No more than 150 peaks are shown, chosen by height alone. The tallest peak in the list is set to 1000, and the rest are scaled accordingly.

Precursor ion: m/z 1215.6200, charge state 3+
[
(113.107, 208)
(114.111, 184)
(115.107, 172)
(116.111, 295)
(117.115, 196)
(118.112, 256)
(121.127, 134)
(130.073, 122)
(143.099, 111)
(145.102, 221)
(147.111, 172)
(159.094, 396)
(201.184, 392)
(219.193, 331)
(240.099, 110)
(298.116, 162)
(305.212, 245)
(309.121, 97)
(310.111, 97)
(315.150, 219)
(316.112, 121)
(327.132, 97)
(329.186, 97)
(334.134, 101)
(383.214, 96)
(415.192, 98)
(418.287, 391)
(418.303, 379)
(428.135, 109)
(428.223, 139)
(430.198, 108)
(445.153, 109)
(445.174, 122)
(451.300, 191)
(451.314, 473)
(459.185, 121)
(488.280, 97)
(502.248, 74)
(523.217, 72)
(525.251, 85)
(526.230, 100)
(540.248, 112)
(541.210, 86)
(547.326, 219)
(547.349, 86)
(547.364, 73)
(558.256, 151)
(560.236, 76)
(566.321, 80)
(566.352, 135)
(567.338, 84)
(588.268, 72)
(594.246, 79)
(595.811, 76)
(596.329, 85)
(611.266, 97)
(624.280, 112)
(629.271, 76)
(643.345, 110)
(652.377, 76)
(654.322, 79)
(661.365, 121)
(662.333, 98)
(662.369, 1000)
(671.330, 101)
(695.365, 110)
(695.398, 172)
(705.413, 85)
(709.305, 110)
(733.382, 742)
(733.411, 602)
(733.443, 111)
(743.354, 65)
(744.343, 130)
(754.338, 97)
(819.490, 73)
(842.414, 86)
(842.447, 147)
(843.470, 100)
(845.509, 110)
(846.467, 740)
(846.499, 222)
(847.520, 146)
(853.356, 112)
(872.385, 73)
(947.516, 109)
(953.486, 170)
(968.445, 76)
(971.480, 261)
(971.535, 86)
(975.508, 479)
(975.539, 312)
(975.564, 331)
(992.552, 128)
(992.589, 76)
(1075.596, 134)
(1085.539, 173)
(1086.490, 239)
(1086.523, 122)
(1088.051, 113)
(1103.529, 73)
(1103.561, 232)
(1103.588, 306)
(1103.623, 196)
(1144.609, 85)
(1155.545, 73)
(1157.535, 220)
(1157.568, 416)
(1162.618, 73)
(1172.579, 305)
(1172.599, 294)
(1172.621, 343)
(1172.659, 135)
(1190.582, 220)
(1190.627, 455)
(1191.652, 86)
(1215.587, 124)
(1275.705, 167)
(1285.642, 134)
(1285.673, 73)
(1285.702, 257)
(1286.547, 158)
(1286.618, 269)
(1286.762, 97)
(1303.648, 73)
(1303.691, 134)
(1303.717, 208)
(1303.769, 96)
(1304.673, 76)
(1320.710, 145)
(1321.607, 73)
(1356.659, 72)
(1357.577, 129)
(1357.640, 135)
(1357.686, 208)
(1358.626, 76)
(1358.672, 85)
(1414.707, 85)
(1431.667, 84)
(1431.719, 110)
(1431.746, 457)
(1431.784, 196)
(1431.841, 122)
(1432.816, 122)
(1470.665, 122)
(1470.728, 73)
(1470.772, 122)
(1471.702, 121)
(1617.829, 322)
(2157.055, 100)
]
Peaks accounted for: y1 = 451.314; y2 = 566.352; y3 = 695.398; y4 = 842.447; y5 = 971.480; y6 = 1086.523; y7 = 1157.568; y8 = 1286.618; y9 = 1357.640; y10 = 1470.728; b1 = 418.303; b2 = 547.349; b3 = 662.369; b4 = 733.411; b5 = 846.499; b6 = 975.539; b7 = 1103.588; b8 = 1190.627; b9 = 1303.717; b10 = 1431.746; b11 = 1617.829; y5-H2O = 953.486; b8-H2O = 1172.621; b9-H2O = 1285.702; b16-H2O = 2157.055; a4 = 705.413; a7 = 1075.596; internal-QSI = 329.186; internal-LDSN = 430.198; immonium W = 159.094; cleaved tag = 305.212; reporter ion = 113.107; reporter ion = 114.111; reporter ion = 115.107; reporter ion = 116.111; reporter ion = 117.115; reporter ion = 118.112
Proposed peptide: (itraq8)-IEDAIEQSIQWLDSNQLAEADEFEDK(itraq8), confident
Molecular formula: C145[13C]14H246N38[15N]2O57; Monoisotopic mass: 3643.7991 Da; Bonds covered: 21 of 25; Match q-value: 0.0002; Measured neutral mass: 3643.838 Da; Order taken from the database: L12-Q16

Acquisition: The sample originates from Arachis hypogaea. Recorded for this sample: run type: fraction series; material: shell; extract: high-pH reversed-phase peptide fraction; itraq channels: mixed treatment conditions. The digestion used trypsin. Run on TripleTOF 5600.